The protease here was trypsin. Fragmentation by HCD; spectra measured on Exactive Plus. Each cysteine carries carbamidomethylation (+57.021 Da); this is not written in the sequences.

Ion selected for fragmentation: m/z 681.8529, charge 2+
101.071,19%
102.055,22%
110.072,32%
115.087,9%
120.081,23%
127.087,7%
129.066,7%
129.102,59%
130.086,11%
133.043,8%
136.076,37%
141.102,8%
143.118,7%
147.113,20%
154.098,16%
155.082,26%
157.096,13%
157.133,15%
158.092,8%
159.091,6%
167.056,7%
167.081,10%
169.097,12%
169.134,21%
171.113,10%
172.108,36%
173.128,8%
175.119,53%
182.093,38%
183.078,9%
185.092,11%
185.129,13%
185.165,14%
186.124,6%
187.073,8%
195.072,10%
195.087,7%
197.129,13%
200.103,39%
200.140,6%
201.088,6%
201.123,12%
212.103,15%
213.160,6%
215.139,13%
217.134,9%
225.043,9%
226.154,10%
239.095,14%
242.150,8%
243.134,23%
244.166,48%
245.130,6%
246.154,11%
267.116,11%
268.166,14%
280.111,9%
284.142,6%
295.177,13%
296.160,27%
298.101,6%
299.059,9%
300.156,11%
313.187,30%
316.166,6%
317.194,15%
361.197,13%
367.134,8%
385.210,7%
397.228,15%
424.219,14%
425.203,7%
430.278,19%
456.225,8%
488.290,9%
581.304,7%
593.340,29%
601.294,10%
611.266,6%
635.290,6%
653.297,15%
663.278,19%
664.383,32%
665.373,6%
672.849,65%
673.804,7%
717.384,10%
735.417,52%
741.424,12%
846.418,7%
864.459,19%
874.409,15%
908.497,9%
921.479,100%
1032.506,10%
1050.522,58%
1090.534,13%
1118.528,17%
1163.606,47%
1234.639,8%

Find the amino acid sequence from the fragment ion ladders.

The precursor ion (m/z 681.8529, charge 2+) has a neutral mass of 1361.691 Da.

y series (read from the C-terminus; start 19.018, water plus a proton):
y1 175.119: +156.101 = R
y2 246.154: +71.035 = A
y3 317.194: +71.040 = A
y4 430.278: +113.084 = L/I
y5 593.340: +163.062 = Y
y6 664.383: +71.043 = A
y7 735.417: +71.034 = A
y8 864.459: +129.042 = E
y9 921.479: +57.020 = G
y10 1050.522: +129.043 = E
y11 1163.606: +113.084 = L/I
y12 1234.639: +71.033 = A
From the end of the y ladder to the whole peptide (MH+): 128.06 = Q

b ladder (N-terminus first), start = proton (1.007):
b2 200.103: +199.096 = perhaps A + Q (order unknown)
b3 313.187: +113.084 = L/I

For the matched peptide, QALEGEAAYLAAR, the calculated mass is 1361.694 Da. Telling L from I takes more than these masses.

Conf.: 99%
Ion assignments: 101.071 = a1; 102.055 = imm(E); 136.076 = imm(Y); 157.133 = internal AL-CO; 158.092 = y1-NH3; 172.108 = a2; 175.119 = y1; 182.093 = b2-H2O; 183.078 = b2-NH3; 185.129 = internal AL; 187.073 = internal EG; 200.103 = b2; 201.088 = internal EA; 215.139 = internal LE-CO; 243.134 = internal LE; 246.154 = y2; 295.177 = b3-H2O; 296.160 = b3-NH3; 300.156 = internal LEG; 313.187 = b3; 317.194 = y3; 424.219 = b4-H2O; 425.203 = b4-NH3; 430.278 = y4; 593.340 = y5; 611.266 = b6-NH3; 664.383 = y6; 672.849 = precursor-H2O++; 735.417 = y7; 864.459 = y8; 921.479 = y9; 1032.506 = y10-H2O; 1050.522 = y10; 1163.606 = y11; 1234.639 = y12